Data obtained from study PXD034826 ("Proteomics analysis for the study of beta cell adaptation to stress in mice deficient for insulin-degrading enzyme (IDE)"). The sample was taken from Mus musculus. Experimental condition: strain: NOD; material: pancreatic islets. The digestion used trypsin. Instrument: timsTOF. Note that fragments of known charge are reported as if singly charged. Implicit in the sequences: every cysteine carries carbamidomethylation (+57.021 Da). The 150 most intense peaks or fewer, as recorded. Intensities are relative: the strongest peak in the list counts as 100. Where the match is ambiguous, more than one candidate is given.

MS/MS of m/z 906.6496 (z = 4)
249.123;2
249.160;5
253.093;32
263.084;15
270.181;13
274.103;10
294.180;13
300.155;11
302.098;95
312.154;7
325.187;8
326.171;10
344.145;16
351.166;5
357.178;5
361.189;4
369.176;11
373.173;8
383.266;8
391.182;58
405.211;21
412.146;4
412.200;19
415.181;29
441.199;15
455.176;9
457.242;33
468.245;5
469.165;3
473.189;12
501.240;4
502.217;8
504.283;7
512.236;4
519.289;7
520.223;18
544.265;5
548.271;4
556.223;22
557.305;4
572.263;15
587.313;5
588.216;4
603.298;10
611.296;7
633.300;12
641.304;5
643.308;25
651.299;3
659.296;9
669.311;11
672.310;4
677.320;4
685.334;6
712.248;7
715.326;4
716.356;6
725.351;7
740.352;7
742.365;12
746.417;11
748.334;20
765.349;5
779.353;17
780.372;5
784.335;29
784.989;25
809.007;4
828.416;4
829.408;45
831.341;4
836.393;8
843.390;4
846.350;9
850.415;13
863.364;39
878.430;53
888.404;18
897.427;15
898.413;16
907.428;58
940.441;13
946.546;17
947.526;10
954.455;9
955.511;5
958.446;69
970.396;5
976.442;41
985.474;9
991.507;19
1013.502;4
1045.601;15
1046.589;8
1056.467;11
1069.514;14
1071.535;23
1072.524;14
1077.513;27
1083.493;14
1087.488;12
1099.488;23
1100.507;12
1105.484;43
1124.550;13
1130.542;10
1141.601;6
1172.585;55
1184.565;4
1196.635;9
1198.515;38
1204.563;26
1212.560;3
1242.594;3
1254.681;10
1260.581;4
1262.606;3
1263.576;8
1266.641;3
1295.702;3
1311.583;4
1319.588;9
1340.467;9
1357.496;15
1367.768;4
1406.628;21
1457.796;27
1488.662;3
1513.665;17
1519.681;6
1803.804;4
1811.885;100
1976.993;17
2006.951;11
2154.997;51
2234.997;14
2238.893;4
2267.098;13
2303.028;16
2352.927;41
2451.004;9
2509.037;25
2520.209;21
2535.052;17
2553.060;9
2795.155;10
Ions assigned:
ion	m/z
y2	294.180
y3	457.242
y4	572.263
y5	643.308
y6	742.365
y7	829.408
y8	958.446
y9	1071.535
y10	1172.585
y17++	954.455
y18	2006.951
y19++	1077.513
y20	2267.098
y21++	1184.565
b2	253.093
b4	469.165
b6	712.248
b12	1357.496
b20	2238.893
b21	2352.927
b23	2553.060
b25	2795.155
y6-NH3	725.351
y8-H2O	940.441
b12-NH3	1340.467
b23-H2O	2535.052
SVAD internal	373.173
What it could be:
* HDSEQDNSDNNTIFVQGLGENVTIESVADYFK + a potassium ion in place of a proton (+37.956 Da) (site open) 90%